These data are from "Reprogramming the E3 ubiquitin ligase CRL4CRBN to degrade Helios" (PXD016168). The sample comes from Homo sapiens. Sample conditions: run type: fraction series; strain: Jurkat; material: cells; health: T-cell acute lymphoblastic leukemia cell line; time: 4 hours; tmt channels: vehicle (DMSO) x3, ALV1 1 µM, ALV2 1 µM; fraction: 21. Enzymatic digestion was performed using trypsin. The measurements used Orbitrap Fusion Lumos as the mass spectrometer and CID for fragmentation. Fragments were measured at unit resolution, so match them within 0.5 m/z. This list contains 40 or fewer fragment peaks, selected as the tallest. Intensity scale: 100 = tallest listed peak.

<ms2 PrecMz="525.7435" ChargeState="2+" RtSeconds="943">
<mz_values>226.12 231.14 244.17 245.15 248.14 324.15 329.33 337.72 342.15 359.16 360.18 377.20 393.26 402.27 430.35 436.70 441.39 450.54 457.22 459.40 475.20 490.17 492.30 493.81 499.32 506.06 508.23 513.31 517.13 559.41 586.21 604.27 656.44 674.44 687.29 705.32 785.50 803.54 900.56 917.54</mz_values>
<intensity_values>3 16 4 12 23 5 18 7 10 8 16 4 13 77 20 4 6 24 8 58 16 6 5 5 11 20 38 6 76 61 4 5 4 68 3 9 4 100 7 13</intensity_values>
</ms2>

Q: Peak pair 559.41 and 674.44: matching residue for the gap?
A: The difference is 115.03, which corresponds to aspartate (D), residue mass 115.03.

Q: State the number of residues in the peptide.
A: 7 residues.

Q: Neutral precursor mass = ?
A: 1049.472 Da, i.e. (m/z − 1.00728) × 2.

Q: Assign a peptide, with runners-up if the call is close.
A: (tmt)-VTEDEND
Reliability: 99%

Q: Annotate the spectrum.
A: 248.14 is y2, 377.20 is y3, 492.30 is y4, 329.33 is b1, 430.35 is b2, 559.41 is b3, 674.44 is b4, 803.54 is b5, 917.54 is b6, 231.14 is y2-NH3, 359.16 is y3-H2O, 360.18 is y3-NH3, 475.20 is y4-NH3, 604.27 is y5-NH3, 705.32 is y6-NH3, 656.44 is b4-H2O, 785.50 is b5-H2O, 900.56 is b6-NH3, 402.27 is a2, 517.13 is parent-H2O++

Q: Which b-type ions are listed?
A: b1, b2, b3, b4, b5 and b6.

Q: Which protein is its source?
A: TAR DNA-binding protein 43 (TARDBP, Q13148), residues 7 to 13.

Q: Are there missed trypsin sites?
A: None present.